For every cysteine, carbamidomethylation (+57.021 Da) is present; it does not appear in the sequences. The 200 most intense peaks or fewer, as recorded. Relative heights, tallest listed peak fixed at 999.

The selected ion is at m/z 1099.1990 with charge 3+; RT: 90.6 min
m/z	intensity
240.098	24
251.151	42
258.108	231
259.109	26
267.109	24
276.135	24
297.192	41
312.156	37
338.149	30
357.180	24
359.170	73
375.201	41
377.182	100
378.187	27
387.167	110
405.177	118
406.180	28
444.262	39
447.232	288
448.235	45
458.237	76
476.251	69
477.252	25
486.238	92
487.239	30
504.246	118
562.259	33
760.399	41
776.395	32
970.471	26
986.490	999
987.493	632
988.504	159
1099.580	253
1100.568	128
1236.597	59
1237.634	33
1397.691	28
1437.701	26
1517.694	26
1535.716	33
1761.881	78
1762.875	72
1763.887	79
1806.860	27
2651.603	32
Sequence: EGAFVLEDDDPAKFPLDAEHLPEVVDNGTR (90%)
Chemical formula: C145H219N37O51; Monoisotopic mass: 3294.5681 Da; Matched intensity: 81%; Cleavages seen: 8 of 29; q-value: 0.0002; Observed mass: 3294.575 Da
Assignments:
240.098  b(3)-H2O+
251.151  int(HL)
258.108  b(3)+
259.109  b(3)+ iso1
267.109  int(EH)
276.135  int(GAF)
297.192  int(PAK)
338.149  int(AEH)
375.201  int(GAFV)
377.182  a(4)+
378.187  a(4)+ iso1
387.167  b(4)-H2O+
405.177  b(4)+
406.180  b(4)+ iso1
444.262  int(PAKF)
447.232  y(4)+
448.235  y(4)+ iso1
476.251  a(5)+
477.252  a(5)+ iso1
486.238  b(5)-H2O+
487.239  b(5)-H2O+ iso1
504.246  b(5)+
562.259  y(5)+
760.399  y(7)+
986.490  y(9)+
987.493  y(9)+ iso1
988.504  y(9)+ iso2
1437.701  y(26)-NH3++
1517.694  b(14)-NH3+
1761.881  y(16)+
1762.875  y(16)+ iso1
1763.887  y(16)+ iso2

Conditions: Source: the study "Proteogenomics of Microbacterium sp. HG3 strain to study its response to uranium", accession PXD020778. The biological material was derived from Microbacterium sp. Experimental condition: strain: HG3. enzyme=trypsin. Data were collected on Q Exactive HF.